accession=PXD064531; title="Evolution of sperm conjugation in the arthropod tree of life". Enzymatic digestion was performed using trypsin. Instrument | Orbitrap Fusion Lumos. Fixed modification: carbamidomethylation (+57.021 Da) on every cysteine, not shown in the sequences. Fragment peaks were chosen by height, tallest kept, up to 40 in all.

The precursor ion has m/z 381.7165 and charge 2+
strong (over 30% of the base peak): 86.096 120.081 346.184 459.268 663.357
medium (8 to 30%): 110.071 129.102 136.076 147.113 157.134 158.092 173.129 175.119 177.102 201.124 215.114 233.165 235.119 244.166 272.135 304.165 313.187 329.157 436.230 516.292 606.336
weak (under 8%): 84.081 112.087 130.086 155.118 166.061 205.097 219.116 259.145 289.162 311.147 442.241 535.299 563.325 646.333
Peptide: VGFLGGGR, probability 99%
Mods: none
Theoretical neutral mass: 761.4184 Da
Precursor error: +0.0 ppm
Intensity explained: 73%
Bonds covered: 6 of 7
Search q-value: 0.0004
Observed mass: 761.418 Da
Order not fixed by the main ion series: none
Peak labels: immonium L/I 86.096 | immonium R-NH3 112.087 | immonium F 120.081 | a2 129.102 | y1-NH3 158.092 | y1 175.119 | internal GF-CO 177.102 | internal GF 205.097 | y2-NH3 215.114 | y3-NH3 272.135 | y3 289.162 | b3 304.165 | y4-NH3 329.157 | y4 346.184 | y5-NH3 442.241 | y5 459.268 | y6 606.336 | y7-NH3 646.333 | y7 663.357